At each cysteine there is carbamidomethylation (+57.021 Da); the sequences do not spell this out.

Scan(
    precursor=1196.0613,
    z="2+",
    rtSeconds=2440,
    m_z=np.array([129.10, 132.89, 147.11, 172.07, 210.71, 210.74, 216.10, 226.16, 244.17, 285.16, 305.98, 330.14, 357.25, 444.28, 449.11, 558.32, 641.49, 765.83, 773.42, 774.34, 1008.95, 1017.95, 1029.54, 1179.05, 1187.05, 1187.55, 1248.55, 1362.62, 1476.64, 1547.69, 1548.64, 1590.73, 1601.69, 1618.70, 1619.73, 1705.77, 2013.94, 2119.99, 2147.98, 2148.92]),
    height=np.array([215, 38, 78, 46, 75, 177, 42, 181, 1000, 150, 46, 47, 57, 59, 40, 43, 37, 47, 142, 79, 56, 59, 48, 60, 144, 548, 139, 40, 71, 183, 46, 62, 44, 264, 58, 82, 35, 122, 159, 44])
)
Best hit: NGLQEEEREYNNAASQNSLPK
P(correct): 0.99
Also possible: none in contention
Mods: none
Monoisotopic mass: 2390.1098 Da
Precursor mass error: -0.8 ppm
Share of listed intensity explained: 82%
Cleavages seen: 13 of 20
Protein: DUF3298 domain-containing protein (CD630_35800, Q181I4)
Residues: 69-89
Measured neutral mass: 2390.108 Da
Fragment assignments:
147.11  y(1)+ +K
244.17  y(2)+ +P
357.25  y(3)+ +L
444.28  y(4)+ +S
558.32  y(5)+ +N
773.42  y(7)+ +SQ
1029.54  y(10)+ +NAA
172.07  b(2)+ +NG
285.16  b(3)+ +L
1248.55  b(10)+
1476.64  b(12)+ +NN
1547.69  b(13)+ +A
774.34  b(13)++
1618.70  b(14)+ +A
1705.77  b(15)+ +S
1017.95  b(18)++ +QNS
2147.98  b(19)+ +L
129.10  y(1)-H2O+
226.16  y(2)-H2O+
765.83  b(13)-NH3++
1601.69  b(14)-NH3+
1008.95  b(18)-H2O++
1187.05  parent-H2O++
1187.55  parent-NH3++
216.10  int SQ
330.14  int SQN

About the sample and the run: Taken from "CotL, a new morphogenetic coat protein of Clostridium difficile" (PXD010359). The specimen is from Clostridioides difficile 630. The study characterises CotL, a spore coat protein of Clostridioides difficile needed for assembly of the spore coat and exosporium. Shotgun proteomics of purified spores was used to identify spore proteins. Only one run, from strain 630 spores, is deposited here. The sample: strain: 630; material: spores; extract: total spore proteins, urea 8 M. The enzyme used for digestion was trypsin. Setup: Q Exactive HF, HCD.